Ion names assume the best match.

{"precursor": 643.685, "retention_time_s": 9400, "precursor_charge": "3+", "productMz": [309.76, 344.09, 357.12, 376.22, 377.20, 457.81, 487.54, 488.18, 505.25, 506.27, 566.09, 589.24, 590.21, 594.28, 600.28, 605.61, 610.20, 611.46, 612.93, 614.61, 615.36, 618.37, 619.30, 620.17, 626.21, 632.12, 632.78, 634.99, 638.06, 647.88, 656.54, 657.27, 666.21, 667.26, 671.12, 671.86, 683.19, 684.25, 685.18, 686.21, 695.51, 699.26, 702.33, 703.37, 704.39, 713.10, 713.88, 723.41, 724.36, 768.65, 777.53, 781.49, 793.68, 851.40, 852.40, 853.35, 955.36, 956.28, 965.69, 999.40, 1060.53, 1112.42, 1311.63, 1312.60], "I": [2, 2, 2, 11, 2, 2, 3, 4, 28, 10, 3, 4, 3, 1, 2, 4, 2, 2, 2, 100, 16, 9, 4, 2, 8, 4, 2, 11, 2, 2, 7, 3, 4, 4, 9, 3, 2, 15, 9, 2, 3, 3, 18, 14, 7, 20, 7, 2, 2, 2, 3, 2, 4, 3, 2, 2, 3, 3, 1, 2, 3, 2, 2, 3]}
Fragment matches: 376.22 (y1), 505.25 (y2), 618.37 (y3), 309.76 (y3 2+), 614.61 (y9 2+), 671.12 (y10 2+), 793.68 (y13 2+), 344.09 (b3), 589.24 (b6), 702.33 (b7), 955.36 (b10), 1311.63 (b13), 656.54 (b13 2+), 713.10 (b14 2+), 777.53 (b15 2+), 684.25 (b7-H2O), 377.20 (y1 iso1), 506.27 (y2 iso1), 619.30 (y3 iso1), 685.18 (b7-H2O iso1)
Match: DIDTGSIPGVDQLIEK(tmt) 99%
Mods: a TMT 6/10/11-plex tag on K16
Intensity explained: 62%
Cleavages seen: 7 of 15
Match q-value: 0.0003
Protein: Cingulin-like protein 1 (CGNL1, Q0VF96)
Location: 344-359
Observed mass: 1928.033 Da
Residues whose order the peaks leave open: D1-D3, T4-S6, P8-V10, D11-L13

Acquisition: Origin (species): Homo sapiens. Proteins were digested with trypsin. How were the spectra acquired? On Orbitrap Fusion, using CID. Fragments were measured at unit resolution, so match them within 0.5 m/z.